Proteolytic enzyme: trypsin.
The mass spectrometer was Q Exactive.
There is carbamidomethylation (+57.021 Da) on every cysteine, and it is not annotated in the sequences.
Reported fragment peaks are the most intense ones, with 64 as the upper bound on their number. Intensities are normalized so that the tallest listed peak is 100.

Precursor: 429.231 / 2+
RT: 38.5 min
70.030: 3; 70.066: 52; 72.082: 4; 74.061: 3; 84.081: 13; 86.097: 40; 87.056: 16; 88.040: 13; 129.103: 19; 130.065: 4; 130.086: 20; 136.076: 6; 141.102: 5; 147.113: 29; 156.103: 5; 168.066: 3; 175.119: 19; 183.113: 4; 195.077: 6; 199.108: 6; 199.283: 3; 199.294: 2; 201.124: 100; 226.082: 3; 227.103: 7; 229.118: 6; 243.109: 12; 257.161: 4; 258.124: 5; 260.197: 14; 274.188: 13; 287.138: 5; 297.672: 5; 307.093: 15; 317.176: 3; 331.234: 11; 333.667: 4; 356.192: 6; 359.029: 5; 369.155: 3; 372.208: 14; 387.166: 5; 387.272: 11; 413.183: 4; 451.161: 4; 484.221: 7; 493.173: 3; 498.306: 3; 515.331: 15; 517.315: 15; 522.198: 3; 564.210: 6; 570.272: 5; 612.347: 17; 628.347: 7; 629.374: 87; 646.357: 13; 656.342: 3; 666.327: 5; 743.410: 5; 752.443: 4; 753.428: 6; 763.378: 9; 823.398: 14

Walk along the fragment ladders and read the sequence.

Neutral mass 856.447 Da (precursor m/z 429.231, 2+).

y series, read from the C-terminus, starting from water plus a proton (19.018):
y1 147.113: +128.095 = K
y2 260.197: +113.084 = L/I
y3 331.234: +71.037 = A
y4 517.315: +186.081 = W
y5 646.357: +129.042 = E
y6 743.410: +97.053 = P
Delta (MH+ - last y): 114.04 = N

Match: NPEWALK, calculated mass 856.444 Da. These steps cannot tell L from I.

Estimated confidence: 99%
What each peak is: immonium P (70.066) | immonium K-NH3 (84.081) | immonium L/I (86.097) | a1 (87.056) | y1-H2O (129.103) | y1-NH3 (130.086) | y1 (147.113) | b2-NH3 (195.077) | y2 (260.197) | y3 (331.234) | internal EWA-H2O (369.155) | y6++ (372.208) | internal EWA (387.166) | internal PEW (413.183) | internal PEWA (484.221) | y4 (517.315) | y5-H2O (628.347) | y5 (646.357) | y6 (743.410)